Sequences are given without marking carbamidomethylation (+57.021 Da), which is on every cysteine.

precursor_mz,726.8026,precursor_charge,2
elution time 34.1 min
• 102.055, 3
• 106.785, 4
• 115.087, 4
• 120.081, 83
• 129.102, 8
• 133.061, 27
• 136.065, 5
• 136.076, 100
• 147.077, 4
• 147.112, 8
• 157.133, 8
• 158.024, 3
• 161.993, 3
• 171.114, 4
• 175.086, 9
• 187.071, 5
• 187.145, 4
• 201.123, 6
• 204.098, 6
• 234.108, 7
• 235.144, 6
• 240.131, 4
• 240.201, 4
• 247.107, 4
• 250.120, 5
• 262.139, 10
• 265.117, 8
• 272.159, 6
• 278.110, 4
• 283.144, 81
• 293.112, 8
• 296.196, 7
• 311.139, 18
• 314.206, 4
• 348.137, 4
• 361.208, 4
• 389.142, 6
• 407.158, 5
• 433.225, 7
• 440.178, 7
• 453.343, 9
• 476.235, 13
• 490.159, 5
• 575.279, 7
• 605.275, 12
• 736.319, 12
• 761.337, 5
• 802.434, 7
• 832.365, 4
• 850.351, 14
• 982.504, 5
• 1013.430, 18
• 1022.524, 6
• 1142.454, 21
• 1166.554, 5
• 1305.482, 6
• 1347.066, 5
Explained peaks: y1+ = 147.112, y2+ = 262.139, y3+ = 361.208, y4+ = 476.235, y5+ = 605.275, y6+ = 736.319, y7+ = 850.351, y8+ = 1013.430, y9+ = 1142.454, b2+ = 311.139, b3+ = 440.178, y1-H2O+ = 129.102, a2+ = 283.144, internal YN-CO = 250.120, internal YE-CO = 265.117, internal YN = 278.110, internal YE = 293.112, internal EYN-H2O = 389.142, internal EYN = 407.158, internal NMED = 490.159, immonium E = 102.055, immonium F = 120.081, immonium Y = 136.076
Assignment: FYEYNMEDVDK
Certainty: 99%
Other candidates: n/a
Molecular formula: C65H89N13O23S; Calculated mass: 1451.5915 Da; Matched intensity: 69%; Measured neutral mass: 1451.591 Da

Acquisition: The peptides come from proteins digested with trypsin. Note that the data were acquired on Q Exactive HF with HCD fragmentation.